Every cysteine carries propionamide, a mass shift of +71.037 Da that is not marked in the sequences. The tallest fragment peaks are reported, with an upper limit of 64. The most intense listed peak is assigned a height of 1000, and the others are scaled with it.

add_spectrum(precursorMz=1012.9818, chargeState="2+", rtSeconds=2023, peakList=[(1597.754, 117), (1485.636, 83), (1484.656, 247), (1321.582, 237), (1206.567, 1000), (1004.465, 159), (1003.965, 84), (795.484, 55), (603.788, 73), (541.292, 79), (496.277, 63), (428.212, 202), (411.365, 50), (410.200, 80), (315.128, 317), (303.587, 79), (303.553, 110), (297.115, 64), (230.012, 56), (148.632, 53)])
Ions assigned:
mz,ion
1206.567,y_11+
603.788,y_11++
1321.582,y_12+
1484.656,y_13+
1597.754,y_14+
315.128,b_3+
428.212,b_4+
541.292,b_5+
297.115,b_3-H2O+
410.200,b_4-H2O+
1003.965,p-H2O++
1004.465,p-NH3++
Top hit: ENALLYDPQSSSSSNKER
Match probability: 0.90
Monoisotopic mass: 2023.9447 Da
Precursor error: +2.2 ppm
Bonds covered: 5 of 17
Protein's organism: Bos taurus
Residues the ladder does not order: E1-A3, P8-R18

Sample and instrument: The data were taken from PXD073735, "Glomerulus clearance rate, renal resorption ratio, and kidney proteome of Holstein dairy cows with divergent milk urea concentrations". The sample comes from Bos taurus. Experimental condition: strain: German Holstein; material: kidney cortex and medulla; medium: total mixed ration, 15% crude protein. The digest was prepared with trypsin. MS/MS acquired on Q Exactive HF.